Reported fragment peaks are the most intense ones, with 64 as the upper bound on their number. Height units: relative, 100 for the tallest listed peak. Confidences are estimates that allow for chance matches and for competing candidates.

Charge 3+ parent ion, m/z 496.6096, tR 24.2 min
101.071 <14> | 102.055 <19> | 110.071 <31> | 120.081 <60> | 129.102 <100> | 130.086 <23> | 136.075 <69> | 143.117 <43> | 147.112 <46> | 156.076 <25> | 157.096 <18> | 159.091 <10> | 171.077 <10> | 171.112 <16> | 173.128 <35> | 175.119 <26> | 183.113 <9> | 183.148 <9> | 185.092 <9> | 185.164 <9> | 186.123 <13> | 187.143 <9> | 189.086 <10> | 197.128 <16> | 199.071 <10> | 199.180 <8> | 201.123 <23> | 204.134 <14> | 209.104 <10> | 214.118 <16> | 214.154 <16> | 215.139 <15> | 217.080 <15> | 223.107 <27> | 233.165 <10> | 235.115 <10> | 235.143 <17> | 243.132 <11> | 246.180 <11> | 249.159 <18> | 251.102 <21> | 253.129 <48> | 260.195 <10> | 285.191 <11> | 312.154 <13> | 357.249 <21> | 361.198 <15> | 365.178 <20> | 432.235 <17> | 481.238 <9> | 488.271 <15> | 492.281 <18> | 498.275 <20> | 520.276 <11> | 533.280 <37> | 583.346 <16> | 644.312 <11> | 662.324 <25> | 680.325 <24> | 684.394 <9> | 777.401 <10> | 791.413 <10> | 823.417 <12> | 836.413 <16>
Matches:
1) KSYLPSQTPEPLK 0.85
Mods: none
Chemical formula: C68H110N16O21
Explained intensity: 27%
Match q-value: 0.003
Measured neutral mass: 1486.807 Da
Cleavage: one end was not made by the enzyme
Peak assignments: 147.11 y1 | 260.20 y2 | 357.25 y3 | 583.35 y5 | 684.39 y6 | 492.28 b4 | 129.10 y1-18 | 130.09 y1-17 | 101.07 immonium Q | 102.06 immonium E | 136.08 immonium Y

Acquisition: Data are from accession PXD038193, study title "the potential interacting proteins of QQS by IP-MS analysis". The biological material was derived from Arabidopsis thaliana. Conditions of this sample: material: anthers; time: flower stage 12-15; genotype: QQS overexpression (35S:QQS-Flag); extract: anti-FLAG immunoprecipitation. Proteins were subjected to digestion with trypsin. The mass spectrometer used was LTQ, with HCD as the fragmentation method.